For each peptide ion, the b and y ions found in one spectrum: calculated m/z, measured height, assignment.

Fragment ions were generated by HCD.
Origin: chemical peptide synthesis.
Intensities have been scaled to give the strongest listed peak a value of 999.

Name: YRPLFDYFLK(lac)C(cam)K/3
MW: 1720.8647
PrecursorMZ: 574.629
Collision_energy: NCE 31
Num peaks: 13
147.11 320 y1
320.17 73 b2
396.71 78 b6^2+
478.24 108 b7^2+
507.26 48 y3
530.31 192 b4
551.77 42 b8^2+
677.38 73 b5
708.37 27 b10^2+
779.91 72 y11^2+
792.40 999 b6
955.47 457 b7
1102.54 142 b8

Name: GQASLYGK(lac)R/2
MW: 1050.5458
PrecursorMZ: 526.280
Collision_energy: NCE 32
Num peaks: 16
175.12 219 y1
186.09 999 b2
257.12 186 b3
344.16 33 b4
354.71 34 y5^2+
375.24 21 y2
432.26 354 y3
439.22 29 b8^2+
457.24 7 b5
595.32 752 y4
620.30 11 b6
677.33 8 b7
708.40 327 y5
795.44 680 y6
866.47 914 y7
877.44 5 b8

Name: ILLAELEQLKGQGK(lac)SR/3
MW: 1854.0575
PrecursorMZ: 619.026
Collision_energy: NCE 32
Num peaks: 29
175.12 273 y1
227.18 958 b2
262.15 69 y2
324.18 17 y5^2+
340.26 83 b3
352.69 2 y6^2+
411.30 20 b4
473.28 19 y8^2+
519.29 104 y4
537.31 106 y9^2+
540.34 15 b5
576.36 60 b10^2+
601.83 146 y10^2+
647.35 57 y5
658.37 193 y11^2+
668.90 16 b12^2+
704.37 417 y6
722.89 244 y12^2+
758.41 977 y13^2+
814.95 999 y14^2+
832.46 240 y7
871.49 224 y15^2+
945.55 227 y8
1023.61 8 b9
1073.61 119 y9
1202.65 83 y10
1315.73 29 y11
1336.78 3 b12
1444.78 9 y12

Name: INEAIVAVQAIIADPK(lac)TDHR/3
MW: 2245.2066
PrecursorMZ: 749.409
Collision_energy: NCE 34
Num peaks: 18
175.12 307 y1
228.13 409 b2
312.18 440 y2
357.18 161 b3
413.21 84 y6^2+
428.21 227 b4
528.25 62 y4
541.30 31 b5
640.37 43 b6
711.40 66 b7
825.42 999 y6
940.45 181 y7
1011.49 368 y8
1124.57 475 y9
1237.65 268 y10
1308.69 179 y11
1436.75 141 y12
1606.85 49 y14

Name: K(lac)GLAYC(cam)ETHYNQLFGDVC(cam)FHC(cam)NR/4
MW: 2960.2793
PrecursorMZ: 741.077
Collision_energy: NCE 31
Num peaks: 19
175.12 361 y1
258.14 624 b2
289.16 129 y2
293.63 15 y4^2+
371.23 999 b3
442.27 310 b4
447.70 123 b7^2+
554.23 131 y8^2+
656.29 16 y15^3+
690.32 42 b17^3+
733.32 36 y5
786.33 24 y18^3+
891.72 25 b21^3+
894.40 9 b7
927.93 17 b15^2+
983.93 7 y15^2+
1034.45 32 y16^2+
1132.51 41 b9
1296.04 34 y20^2+

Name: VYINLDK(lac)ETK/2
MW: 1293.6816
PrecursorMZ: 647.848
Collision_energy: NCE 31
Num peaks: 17
147.11 155 y1
248.16 179 y2
263.14 999 b2
376.22 90 b3
377.20 141 y3
490.27 39 b4
516.78 53 y8^2+
574.80 2 b9^2+
577.32 161 y4
598.31 28 y9^2+
692.35 306 y5
718.38 3 b6
805.43 290 y6
919.47 790 y7
1032.56 708 y8
1148.58 9 b9
1195.62 133 y9

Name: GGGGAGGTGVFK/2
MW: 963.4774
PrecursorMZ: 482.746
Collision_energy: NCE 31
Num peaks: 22
115.05 310 b2
147.11 225 y1
172.07 169 b3
229.09 323 b4
294.18 224 y2
300.13 139 b5
333.18 129 y7^2+
357.15 52 b6
368.70 24 y8^2+
393.25 23 y3
397.21 58 y9^2+
450.27 125 y4
515.22 8 b8
551.32 136 y5
572.24 12 b9
608.34 188 y6
665.36 999 y7
671.31 15 b10
736.40 161 y8
793.42 127 y9
818.38 9 b11
850.44 43 y10

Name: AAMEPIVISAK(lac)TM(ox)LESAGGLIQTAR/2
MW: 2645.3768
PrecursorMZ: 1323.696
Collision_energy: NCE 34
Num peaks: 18
175.12 907 y1
246.16 480 y2
274.12 252 b3
347.20 335 y3
403.16 775 b4
475.26 524 y4
500.22 292 b5
588.35 439 y5
613.30 461 b6
712.37 394 b7
758.45 310 y7
815.47 615 y8
886.51 364 y9
973.54 999 y10
1102.59 682 y11
1215.67 411 y12
1463.75 485 y14
1821.94 447 y17

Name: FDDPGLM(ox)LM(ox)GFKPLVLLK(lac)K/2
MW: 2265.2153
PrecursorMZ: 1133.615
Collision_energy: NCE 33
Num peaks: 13
147.11 276 y1
347.23 999 y2
378.13 111 b3
460.31 403 y3
532.20 173 b5
573.40 337 y4
645.29 180 b6
792.32 279 b7
882.60 553 y7
905.41 130 b8
1010.70 227 y8
1214.79 267 y10
1361.82 125 y11

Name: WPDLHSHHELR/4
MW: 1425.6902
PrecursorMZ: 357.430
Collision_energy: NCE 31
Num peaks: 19
175.12 409 y1
277.66 682 y4^2+
288.20 631 y2
305.82 117 y7^3+
343.52 270 y8^3+
346.19 47 y5^2+
381.86 59 y9^3+
389.70 287 y6^2+
399.17 29 b3
414.21 999 y10^3+
417.25 355 y3
458.23 373 y7^2+
514.77 205 y8^2+
554.30 342 y4
572.29 313 y9^2+
626.80 15 b10^2+
691.36 71 y5
778.40 202 y6
915.45 8 y7

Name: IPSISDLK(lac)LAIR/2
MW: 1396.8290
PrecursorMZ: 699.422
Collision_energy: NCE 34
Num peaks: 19
175.12 140 y1
211.14 120 b2
288.20 55 y2
298.18 233 b3
359.24 107 y3
411.26 23 b4
472.32 139 y4
498.29 9 b5
613.32 28 b6
642.88 358 y11^2+
672.44 199 y5
785.52 316 y6
900.55 292 y7
926.52 18 b8
987.58 999 y8
1100.67 390 y9
1110.64 12 b10
1187.70 931 y10
1284.75 245 y11

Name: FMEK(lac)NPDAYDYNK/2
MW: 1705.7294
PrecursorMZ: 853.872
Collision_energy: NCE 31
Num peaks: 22
147.11 146 y1
261.16 272 y2
279.12 525 b2
408.16 196 b3
424.22 199 y3
467.70 41 b7^2+
493.22 115 y8^2+
503.22 13 b8^2+
539.25 425 y4
550.24 81 y9^2+
608.27 172 b4
702.31 287 y5
722.32 99 b5
773.35 446 y6
780.34 12 y12^2+
819.37 46 b6
888.37 98 y7
985.43 999 y8
1099.47 341 y9
1299.59 163 y10
1428.63 106 y11
1446.59 8 b11

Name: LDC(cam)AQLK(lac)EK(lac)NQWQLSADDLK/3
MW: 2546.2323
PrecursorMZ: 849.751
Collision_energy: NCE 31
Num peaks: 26
147.11 422 y1
229.12 329 b2
260.20 366 y2
375.22 241 y3
490.25 331 y4
538.27 41 y9^2+
561.29 217 y5
602.30 34 y10^2+
615.81 30 b9^2+
648.32 999 y6
659.33 51 y11^2+
672.83 95 b10^2+
701.33 95 b6
736.86 9 b11^2+
759.38 138 y12^2+
761.40 520 y7
889.46 249 y8
901.44 40 b7
993.98 54 b15^2+
1075.54 511 y9
1201.07 284 b19^2+
1203.60 128 y10
1230.60 127 b9
1317.64 123 y11
1646.80 15 y13
1658.78 27 b12

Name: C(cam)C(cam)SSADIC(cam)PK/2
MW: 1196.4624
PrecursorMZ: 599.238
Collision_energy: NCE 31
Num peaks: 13
147.11 999 y1
244.17 352 y2
321.07 90 b2
404.20 121 y3
408.10 59 b3
495.13 26 b4
517.28 145 y4
632.31 89 y5
681.20 21 b6
703.34 65 y6
790.38 71 y7
877.41 141 y8
1037.44 23 y9